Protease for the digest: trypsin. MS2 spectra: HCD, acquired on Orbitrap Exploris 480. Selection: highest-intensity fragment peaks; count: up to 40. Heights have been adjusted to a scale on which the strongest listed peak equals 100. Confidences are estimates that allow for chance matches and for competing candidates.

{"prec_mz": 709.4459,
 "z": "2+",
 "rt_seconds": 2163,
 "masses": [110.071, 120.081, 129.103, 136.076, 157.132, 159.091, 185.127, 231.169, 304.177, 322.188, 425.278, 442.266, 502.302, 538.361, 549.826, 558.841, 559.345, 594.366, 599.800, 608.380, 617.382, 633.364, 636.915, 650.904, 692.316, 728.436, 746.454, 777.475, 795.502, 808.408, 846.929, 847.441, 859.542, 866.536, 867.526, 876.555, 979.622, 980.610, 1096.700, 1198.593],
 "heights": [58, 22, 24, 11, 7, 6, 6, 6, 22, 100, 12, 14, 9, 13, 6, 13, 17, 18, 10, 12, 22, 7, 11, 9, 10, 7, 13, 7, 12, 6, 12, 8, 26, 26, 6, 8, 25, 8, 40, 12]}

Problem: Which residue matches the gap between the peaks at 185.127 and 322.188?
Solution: A residue mass of 137.059, that of histidine (H), matches the observed gap of 137.061.

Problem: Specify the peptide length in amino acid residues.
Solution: Length: 13 residues.

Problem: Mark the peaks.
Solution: 231.169 y2+ +LV, 559.345 y5+ +KEA, 1096.700 y10+, 617.382 y11++ +H, 185.127 b2+ +AL, 322.188 b3+ +H, 633.364 b6+ +PIT, 746.454 b7+ +I, 859.542 b8+ +I, 558.841 b10++ +KE, 594.366 b11++ +A, 650.904 b12++ +L, 608.380 y11-H2O++, 304.177 b3-H2O+, 728.436 b7-H2O+, 157.132 a2+, 425.278 PITI internal, 442.266 IKEA internal, 538.361 PITII internal, 110.071 immonium H

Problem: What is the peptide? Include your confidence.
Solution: ALHPITIIKEALV, confident, 99%

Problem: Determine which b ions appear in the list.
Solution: b2, b3, b6, b7, b8, b10, b11 and b12.

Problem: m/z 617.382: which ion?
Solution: The peak at m/z 617.382 is y11++: the last 11 residues (HPITIIKEALV), charge 2+.

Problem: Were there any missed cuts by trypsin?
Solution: Total missed: 1 (after K9).